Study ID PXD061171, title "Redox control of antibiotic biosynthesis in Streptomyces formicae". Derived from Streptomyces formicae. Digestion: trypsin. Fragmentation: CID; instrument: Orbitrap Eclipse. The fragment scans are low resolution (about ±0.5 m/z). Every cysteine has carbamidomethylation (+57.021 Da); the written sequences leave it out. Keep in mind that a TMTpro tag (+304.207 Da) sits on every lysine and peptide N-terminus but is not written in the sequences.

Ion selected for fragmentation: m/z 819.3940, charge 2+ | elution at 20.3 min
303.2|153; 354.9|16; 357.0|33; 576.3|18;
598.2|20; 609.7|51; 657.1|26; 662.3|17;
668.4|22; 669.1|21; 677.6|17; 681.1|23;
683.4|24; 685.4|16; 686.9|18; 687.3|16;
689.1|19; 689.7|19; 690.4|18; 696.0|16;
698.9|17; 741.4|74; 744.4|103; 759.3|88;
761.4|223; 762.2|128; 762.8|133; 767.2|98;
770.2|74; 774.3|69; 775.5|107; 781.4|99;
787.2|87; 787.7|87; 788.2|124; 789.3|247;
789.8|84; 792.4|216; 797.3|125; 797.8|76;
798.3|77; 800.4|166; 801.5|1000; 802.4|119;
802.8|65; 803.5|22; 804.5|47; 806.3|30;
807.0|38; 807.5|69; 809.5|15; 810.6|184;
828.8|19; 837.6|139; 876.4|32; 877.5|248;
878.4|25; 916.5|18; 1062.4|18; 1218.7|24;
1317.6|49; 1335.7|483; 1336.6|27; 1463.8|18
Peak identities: 303.2 (y2 +QR); 761.4 (y6); 876.4 (y7 +D); 1218.7 (y10 +RGE); 609.7 (y10(2+)); 877.5 (b5); 1335.7 (b9); 668.4 (b9(2+)); 1317.6 (b9-H2O); 744.4 (b4-H2O or y6-NH3); 810.6 (prec-H2O(2+)); 762.2 (y6 13C); 878.4 (b5 13C); 1336.6 (b9 13C)
Top candidate: DRGEDQSQDQR, 0.99
Modified residues: only the fixed ones; Chemical formula: C57[13C]7H105N21[15N]2O27; Theoretical neutral mass: 1636.7726 Da; Share of listed intensity explained: 30%; Bond coverage: 4 of 10; From protein: L-allo-threonine aldolase (KY5_4475c, A0A291QDF4); Position in protein: 17-27; Order not fixed by the main ion series: R2-E4, Q6-D9, Q10-R11